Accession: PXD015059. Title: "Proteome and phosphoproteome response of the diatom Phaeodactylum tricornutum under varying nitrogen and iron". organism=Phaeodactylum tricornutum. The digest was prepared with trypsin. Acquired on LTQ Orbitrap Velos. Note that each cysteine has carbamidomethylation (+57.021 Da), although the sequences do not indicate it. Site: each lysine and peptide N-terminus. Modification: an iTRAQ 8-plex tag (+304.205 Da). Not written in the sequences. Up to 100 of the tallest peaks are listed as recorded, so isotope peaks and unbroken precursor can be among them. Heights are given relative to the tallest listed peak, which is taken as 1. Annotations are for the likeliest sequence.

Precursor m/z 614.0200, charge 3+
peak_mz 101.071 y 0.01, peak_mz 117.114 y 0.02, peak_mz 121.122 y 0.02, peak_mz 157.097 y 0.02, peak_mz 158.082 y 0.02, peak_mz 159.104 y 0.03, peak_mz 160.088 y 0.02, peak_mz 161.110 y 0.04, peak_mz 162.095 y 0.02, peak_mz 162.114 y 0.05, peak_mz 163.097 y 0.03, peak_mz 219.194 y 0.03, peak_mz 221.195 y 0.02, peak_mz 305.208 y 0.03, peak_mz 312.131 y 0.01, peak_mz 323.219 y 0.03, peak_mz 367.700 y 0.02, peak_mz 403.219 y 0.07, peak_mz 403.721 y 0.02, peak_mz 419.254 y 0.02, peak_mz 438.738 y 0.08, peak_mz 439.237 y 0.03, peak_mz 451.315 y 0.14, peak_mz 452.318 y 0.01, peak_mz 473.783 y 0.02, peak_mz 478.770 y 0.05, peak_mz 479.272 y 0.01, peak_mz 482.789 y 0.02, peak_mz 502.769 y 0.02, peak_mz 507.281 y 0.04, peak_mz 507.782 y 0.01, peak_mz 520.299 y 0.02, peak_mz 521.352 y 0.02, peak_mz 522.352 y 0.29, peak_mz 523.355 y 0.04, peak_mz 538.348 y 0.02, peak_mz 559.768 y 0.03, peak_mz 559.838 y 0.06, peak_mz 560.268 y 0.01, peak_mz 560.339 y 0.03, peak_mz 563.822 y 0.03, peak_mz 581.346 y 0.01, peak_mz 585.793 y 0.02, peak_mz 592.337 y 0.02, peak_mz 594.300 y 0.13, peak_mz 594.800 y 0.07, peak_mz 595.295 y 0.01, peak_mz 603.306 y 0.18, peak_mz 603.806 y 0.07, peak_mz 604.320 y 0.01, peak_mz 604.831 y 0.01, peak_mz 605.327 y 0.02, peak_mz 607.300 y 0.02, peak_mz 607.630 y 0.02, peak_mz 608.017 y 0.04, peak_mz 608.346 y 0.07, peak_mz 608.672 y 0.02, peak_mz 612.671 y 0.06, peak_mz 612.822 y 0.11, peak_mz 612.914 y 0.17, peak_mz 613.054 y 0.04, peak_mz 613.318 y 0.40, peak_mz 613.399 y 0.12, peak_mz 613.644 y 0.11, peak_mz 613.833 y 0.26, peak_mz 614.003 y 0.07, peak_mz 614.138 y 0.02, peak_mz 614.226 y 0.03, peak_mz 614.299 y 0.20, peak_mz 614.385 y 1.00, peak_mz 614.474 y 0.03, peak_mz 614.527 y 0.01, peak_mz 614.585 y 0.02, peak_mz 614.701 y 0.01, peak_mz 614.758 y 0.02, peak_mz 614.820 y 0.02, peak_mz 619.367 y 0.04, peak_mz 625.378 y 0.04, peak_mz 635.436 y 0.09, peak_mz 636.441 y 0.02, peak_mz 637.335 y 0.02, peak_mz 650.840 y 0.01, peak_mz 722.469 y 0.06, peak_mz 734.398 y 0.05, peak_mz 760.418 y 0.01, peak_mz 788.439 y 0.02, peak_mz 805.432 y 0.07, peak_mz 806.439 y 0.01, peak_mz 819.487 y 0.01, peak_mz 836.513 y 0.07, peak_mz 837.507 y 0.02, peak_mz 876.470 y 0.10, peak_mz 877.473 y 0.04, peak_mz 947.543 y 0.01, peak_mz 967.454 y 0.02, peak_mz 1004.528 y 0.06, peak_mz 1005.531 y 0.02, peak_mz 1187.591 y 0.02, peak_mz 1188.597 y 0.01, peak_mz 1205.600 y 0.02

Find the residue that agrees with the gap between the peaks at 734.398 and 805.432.
Gap 71.034: alanine (A), residue mass 71.037.

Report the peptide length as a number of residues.
It has 12 residues.

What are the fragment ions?
451.32 y1 +K, 522.35 y2 +A, 635.44 y3 +L, 722.47 y4 +S, 836.51 y5 +N, 482.79 y6^2+ +Q, 419.25 b1 +N, 520.30 b2 +T, 619.37 b3 +V, 734.40 b4 +D, 805.43 b5 +A, 876.47 b6 +A, 1004.53 b7 +Q, 1205.60 b9 +NS, 819.49 y5-NH3, 947.54 y6-NH3, 473.78 y6-H2O^2+, 1187.59 b9-H2O, 608.02 parent-H2O^3+, 608.35 parent-NH3^3+, 101.07 immonium Q, 117.11 reporter ion, 121.12 reporter ion, 452.32 y1 isotope, 523.36 y2 isotope, 636.44 y3 isotope, 806.44 b5 isotope, 877.47 b6 isotope, 1005.53 b7 isotope, 1188.60 b9-H2O isotope

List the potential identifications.
NTVDAAQNSLAK
Conf.: high

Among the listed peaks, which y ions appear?
y1, y2, y3, y4, y5 and y6.

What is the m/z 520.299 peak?
That's b2 at m/z 520.299, in other words the first 2 residues (NT), charge 1+.

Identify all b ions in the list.
b1, b2, b3, b4, b5, b6, b7 and b9.